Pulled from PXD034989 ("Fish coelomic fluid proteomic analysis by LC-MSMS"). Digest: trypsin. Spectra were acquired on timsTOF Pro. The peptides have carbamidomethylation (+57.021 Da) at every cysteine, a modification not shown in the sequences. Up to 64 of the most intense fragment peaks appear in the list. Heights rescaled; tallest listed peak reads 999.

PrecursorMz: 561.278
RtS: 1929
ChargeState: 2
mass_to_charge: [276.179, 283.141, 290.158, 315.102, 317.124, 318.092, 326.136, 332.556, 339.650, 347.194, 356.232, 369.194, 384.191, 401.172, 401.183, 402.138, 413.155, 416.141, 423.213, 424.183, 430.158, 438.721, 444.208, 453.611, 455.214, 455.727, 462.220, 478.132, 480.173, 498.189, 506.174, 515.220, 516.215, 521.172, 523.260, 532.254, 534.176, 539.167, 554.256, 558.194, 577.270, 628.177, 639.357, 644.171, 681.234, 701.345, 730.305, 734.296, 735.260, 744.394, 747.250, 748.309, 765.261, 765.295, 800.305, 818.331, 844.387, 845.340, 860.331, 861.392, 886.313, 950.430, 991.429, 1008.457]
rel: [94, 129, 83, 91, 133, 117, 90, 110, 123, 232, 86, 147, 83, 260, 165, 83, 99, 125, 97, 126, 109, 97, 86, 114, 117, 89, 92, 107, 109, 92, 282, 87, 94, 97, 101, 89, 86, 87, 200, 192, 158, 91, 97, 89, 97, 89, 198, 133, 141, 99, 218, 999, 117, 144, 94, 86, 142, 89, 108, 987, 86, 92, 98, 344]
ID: IFLGDNDAEK (confidence 99%)
PTMs: none | Molecular formula: C49H76N12O18 | Cleavages seen: 5 of 9 | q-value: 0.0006 | Source protein: Vitamin K-dependent protein C (LOC115187764, A0A674EV30) | Position in protein: 511-520 | Observed mass: 1120.541 Da
Fragment annotation: y_3 (347.194); b_3-H2O (356.232); internal DNDA (416.141); internal NDAE (430.158); y_4-H2O (444.208); y_4 (462.220); y_7-H2O (730.305); y_7 (748.309); y_8 (861.392); y_9-NH3 (991.429); y_9 (1008.457)